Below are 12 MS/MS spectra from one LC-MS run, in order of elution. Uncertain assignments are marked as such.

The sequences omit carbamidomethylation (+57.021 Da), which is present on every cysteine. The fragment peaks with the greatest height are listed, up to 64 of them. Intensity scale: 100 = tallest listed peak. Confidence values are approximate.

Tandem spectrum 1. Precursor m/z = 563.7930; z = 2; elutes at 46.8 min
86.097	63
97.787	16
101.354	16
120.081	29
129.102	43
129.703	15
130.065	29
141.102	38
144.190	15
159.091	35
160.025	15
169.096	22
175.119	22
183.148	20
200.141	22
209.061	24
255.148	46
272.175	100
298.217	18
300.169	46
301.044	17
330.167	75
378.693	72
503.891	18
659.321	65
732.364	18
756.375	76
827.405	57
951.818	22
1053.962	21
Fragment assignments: immonium L/I 86.097; internal AP-CO 141.102; immonium W 159.091; internal AP 169.096; y1 175.119; a2 272.175; b2 300.169; y6^2 330.167; y7^2 378.693; y6 659.321; y7 756.375; y8 827.405
Candidate peptides:
1. WLAPPGAMQR (very likely)
Chemical formula: C51H79N15O12S
Bond coverage: 4 of 9
Species: Nitrospira moscoviensis
Stretches of unproven order: W1-L2, P5-Q9

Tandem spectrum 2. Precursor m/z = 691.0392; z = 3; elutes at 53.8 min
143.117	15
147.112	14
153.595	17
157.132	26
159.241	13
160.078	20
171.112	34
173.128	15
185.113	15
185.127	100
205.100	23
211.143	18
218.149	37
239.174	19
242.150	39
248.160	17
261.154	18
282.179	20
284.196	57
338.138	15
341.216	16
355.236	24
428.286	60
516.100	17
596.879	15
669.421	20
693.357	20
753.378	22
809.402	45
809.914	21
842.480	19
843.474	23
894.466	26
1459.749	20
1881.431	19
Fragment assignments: internal AV-CO 143.117; y1 147.112; a2 157.132; internal AV 171.112; b2 185.127; internal PL 211.143; y2 218.149; internal AVA 242.150; internal APL 282.179; b3 284.196; internal AVAV 341.216; b4 355.236; y4 428.286; y17^2 809.402; y10 842.480; y19^2 894.466
Candidate peptides:
1. IAVAVLAEHMGHGGSAAAPLAK (very likely)
Chemical formula: C91H151N27O26S
Bond coverage: 8 of 21
Species: Nitrospira moscoviensis
Stretches of unproven order: I1-A2, L6-H12, G13-A18, P19-L20

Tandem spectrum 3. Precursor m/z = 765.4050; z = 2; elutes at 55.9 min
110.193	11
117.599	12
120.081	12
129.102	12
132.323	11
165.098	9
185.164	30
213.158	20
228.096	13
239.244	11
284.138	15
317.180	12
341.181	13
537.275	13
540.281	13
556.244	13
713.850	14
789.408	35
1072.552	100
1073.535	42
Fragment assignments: a2 185.164; b2 213.158; internal PW 284.138; y8 789.408; y10 1072.552
Candidate peptides:
1. VLSSAPWGGGLQTTR (toss-up)

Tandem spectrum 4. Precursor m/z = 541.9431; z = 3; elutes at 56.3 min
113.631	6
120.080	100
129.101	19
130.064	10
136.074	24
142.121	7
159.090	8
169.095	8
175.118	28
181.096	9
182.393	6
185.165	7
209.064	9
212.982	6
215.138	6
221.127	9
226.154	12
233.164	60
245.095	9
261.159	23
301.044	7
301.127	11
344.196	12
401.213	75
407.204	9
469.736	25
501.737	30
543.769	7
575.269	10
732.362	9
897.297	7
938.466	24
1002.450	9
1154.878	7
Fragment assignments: immonium F 120.080; y1 175.118; internal LT 215.138; a2 233.164; internal PM(+15.99) 245.095; b2 261.159; y3 401.213; y8-CH4SO^2 469.736; y8^2 501.737; y9^2 575.269; y8-CH4SO 938.466
Candidate peptides:
1. LFLTFPM(+15.99)NKDPER (very likely)
Chemical formula: C74H114N18O21S
Bond coverage: 5 of 12
Species: Nitrospira moscoviensis
Stretches of unproven order: L1-F2, L3-T4, P6-D10, P11-E12

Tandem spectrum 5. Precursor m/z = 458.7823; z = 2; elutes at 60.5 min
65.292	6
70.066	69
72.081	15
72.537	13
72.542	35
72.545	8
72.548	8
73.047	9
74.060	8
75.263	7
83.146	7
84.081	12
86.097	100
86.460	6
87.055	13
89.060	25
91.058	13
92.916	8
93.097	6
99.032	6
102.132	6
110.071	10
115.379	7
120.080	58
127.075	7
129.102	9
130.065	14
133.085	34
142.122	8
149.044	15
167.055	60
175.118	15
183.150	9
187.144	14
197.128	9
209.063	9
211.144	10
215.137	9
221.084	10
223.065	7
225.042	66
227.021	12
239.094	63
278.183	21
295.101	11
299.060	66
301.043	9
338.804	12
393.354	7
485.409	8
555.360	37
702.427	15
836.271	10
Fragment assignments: immonium P 70.066; immonium V 72.081; immonium T 74.060; immonium L/I 86.097; immonium F 120.080; y1 175.118; a2 187.144; b2-H2O 197.128; b2 215.137; y5^2 278.183; y5 555.360; y6 702.427
Candidate peptides:
1. LTFPLAVR (very likely)
Chemical formula: C44H73N11O10
Bond coverage: 3 of 7
Species: Nitrospira moscoviensis
Stretches of unproven order: L1-T2, P4-V7

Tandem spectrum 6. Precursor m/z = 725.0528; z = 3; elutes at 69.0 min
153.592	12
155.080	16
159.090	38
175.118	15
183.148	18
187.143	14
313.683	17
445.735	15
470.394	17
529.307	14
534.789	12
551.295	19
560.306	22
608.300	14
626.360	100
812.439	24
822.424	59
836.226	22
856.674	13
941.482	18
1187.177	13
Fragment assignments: internal GP 155.080; immonium W 159.090; y1 175.118; a2 187.143; y6^2 313.683; y5 529.307; b10-H2O^2 551.295; y6 626.360; y7 812.439; b7 822.424; y8 941.482
Candidate peptides:
1. LTAVHHYPISIEWPSGPLR (very likely)
Chemical formula: C102H153N27O26
Bond coverage: 6 of 18
Species: Nitrospira moscoviensis
Stretches of unproven order: L1-Y7, P8-I11, S15-L18

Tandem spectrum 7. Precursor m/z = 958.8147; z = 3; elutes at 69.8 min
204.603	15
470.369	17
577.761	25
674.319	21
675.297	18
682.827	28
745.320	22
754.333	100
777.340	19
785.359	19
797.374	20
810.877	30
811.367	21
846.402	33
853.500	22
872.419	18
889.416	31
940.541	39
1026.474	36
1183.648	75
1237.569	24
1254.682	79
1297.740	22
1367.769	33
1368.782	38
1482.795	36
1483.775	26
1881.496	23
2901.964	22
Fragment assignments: b10^2 577.761; b13-H2O^2 745.320; b13^2 754.333; b14^2 810.877; b15^2 846.402; y7 853.500; b8 889.416; y8 940.541; b9 1026.474; y11 1183.648; b11-H2O 1237.569; y12 1254.682; y13 1367.769; y13 isotope 1368.782; y14 1482.795
Candidate peptides:
1. GNDRGELFHQTHDIAGSVSPALHLFR (very likely)
Chemical formula: C126H192N40O38
Bond coverage: 9 of 25
Species: Nitrospira moscoviensis
Stretches of unproven order: G1-F8, T11-H12, G16-V18, P20-R26

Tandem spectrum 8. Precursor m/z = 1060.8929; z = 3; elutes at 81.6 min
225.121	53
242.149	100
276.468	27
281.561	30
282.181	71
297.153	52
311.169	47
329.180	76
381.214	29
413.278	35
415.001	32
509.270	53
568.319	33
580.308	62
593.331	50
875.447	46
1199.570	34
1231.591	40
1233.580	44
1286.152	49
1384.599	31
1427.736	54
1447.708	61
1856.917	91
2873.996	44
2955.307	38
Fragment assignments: b2-NH3 225.121; b2 242.149; internal PLA 282.181; internal PQA 297.153; b3-H2O 311.169; b3 329.180; y4 509.270; y5 580.308; b6-NH3 593.331; y8 875.447; y11 1233.580; y24^2 1286.152; y13 1447.708; y17 1856.917
Candidate peptides:
1. QLSPLALMEGGVKPQAITLTEQGTHAYQAK (very likely)
Chemical formula: C140H230N38O44S
Bond coverage: 9 of 29
Species: Nitrospira moscoviensis
Stretches of unproven order: Q1-L2, P4-A6, L7-K13, P14-I17, T18-L19, T20-Q22, G23-H25, Y27-K30

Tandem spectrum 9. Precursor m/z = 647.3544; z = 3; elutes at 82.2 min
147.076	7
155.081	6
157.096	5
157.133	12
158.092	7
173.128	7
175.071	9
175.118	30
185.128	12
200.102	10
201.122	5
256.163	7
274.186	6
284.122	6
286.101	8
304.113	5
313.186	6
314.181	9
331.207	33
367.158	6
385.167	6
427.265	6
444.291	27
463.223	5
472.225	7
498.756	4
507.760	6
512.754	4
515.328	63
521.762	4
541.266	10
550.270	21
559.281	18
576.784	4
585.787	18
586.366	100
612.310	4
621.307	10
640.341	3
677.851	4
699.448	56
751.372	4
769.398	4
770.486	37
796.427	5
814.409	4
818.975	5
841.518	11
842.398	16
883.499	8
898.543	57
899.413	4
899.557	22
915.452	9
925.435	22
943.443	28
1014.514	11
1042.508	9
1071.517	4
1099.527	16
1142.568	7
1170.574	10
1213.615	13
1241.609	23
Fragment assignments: a2 147.076; internal PG 155.081; internal VG 157.096; internal AL-CO 157.133; y1-NH3 158.092; internal TV-CO 173.128; b2 175.071; y1 175.118; internal AL 185.128; internal GAA 200.102; internal TV 201.122; internal AAL 256.163; y2 274.186; internal PGE 284.122; b3-H2O 286.101; b3 304.113; internal GAAL 313.186; y3-NH3 314.181; y3 331.207; b4-H2O 385.167; y4-NH3 427.265; y4 444.291; b9-H2O^2 463.223; b9^2 472.225; b10-H2O^2 512.754; y5 515.328; b10^2 521.762; b5-H2O 541.266; b11^2 550.270; b5 559.281; b12-H2O^2 576.784; b12^2 585.787; y6 586.366; b13^2 621.307; b14^2 677.851; y7 699.448; y8 770.486; b17-H2O^2 796.427; y17^2 818.975; y9 841.518; b8 842.398; y18^2 883.499; y10 898.543; a9 915.452; b9-H2O 925.435; b9 943.443; a10 1014.514; b10 1042.508; b11 1099.527; a12 1142.568; b12 1170.574; a13 1213.615; b13 1241.609
Candidate peptides:
1. SSEVRPGETVGAALAALGVR (near certain)
Chemical formula: C82H142N26O28
Bond coverage: 15 of 19
Species: Nitrospira moscoviensis
Stretches of unproven order: V4-R5, P6-E8

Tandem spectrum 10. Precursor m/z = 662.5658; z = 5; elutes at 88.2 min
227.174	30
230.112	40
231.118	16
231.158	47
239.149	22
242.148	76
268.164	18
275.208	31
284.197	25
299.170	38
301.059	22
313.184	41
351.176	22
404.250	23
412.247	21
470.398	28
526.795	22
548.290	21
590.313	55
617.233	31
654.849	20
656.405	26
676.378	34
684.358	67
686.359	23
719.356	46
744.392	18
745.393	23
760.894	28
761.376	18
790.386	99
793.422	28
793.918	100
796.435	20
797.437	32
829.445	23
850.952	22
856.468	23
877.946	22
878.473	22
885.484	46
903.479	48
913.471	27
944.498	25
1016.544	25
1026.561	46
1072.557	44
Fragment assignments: internal IL 227.174; internal TQ 230.112; b2 242.148; y2 275.208; b3 299.170; internal PSK 313.184; y6-H2O^2 351.176; y3 404.250; b4 412.247; y5 590.313; internal PSKEEL 684.358; y6 719.356; y13^2 745.393; y7 790.386; y14^2 793.918; y8 903.479; y9 1016.544
Candidate peptides:
1. LQGIFQVRPDILTQIPSKEELLAEADEKK (very likely)
Chemical formula: C148H246N38O47
Bond coverage: 12 of 28
Species: Nitrospira moscoviensis
Stretches of unproven order: L1-Q2, F5-I15, S17-E20, A25-D26

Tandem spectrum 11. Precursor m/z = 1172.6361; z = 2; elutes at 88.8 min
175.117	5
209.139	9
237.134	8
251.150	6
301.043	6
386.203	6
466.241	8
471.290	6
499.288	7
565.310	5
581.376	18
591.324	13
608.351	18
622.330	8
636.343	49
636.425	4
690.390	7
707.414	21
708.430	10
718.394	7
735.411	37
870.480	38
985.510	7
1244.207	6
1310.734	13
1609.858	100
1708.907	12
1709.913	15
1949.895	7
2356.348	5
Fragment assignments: y1 175.117; internal HV-CO 209.139; internal HV 237.134; internal LH 251.150; b4 386.203; internal TNLH 466.241; a5 471.290; b5 499.288; y5 581.376; a6 608.351; b6 636.343; a7 707.414; b7-NH3 718.394; b7 735.411; y8 870.480; y9 985.510; y12 1310.734; y15 1609.858; y16 1708.907; y16 isotope 1709.913
Candidate peptides:
1. GITNLHVPSDVIIDASMPPVIR (very likely)
Chemical formula: C104H174N28O31S
Bond coverage: 9 of 21
Species: Nitrospira moscoviensis
Stretches of unproven order: G1-N4, P8-D10, V11-I13, A15-M17, P18-I21

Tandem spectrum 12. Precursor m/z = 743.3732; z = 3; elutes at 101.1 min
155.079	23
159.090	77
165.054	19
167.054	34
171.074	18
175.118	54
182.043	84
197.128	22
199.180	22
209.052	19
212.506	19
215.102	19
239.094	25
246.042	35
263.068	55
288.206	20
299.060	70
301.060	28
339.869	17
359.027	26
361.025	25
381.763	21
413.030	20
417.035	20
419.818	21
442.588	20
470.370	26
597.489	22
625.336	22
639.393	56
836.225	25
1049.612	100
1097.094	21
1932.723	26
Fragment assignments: immonium W 159.090; y1 175.118; b2 263.068; y2 288.206; y5 639.393; y9 1049.612
Candidate peptides:
1. DM(+15.99)LDAAGVGFWPVVDHLTLR (very likely)
Chemical formula: C101H154N26O29S
Bond coverage: 5 of 19
Species: Nitrospira moscoviensis
Stretches of unproven order: D1-M2, L3-W11, P12-D15, H16-T18

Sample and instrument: The sample comes from Nitrospira moscoviensis. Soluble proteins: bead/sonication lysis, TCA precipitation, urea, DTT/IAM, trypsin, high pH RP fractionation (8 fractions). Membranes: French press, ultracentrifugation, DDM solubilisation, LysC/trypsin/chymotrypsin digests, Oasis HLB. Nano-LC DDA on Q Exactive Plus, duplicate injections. Sample conditions: run type: fraction series; strain: M-1; genome: NZ_CP011801.1; material: cells; medium: NOB mineral salts medium with nitrite; setting: membrane bioreactor, steady state; extract: soluble protein fraction, high pH reversed-phase fractionated; fraction: high pH fraction 7. The proteins had been digested by trypsin.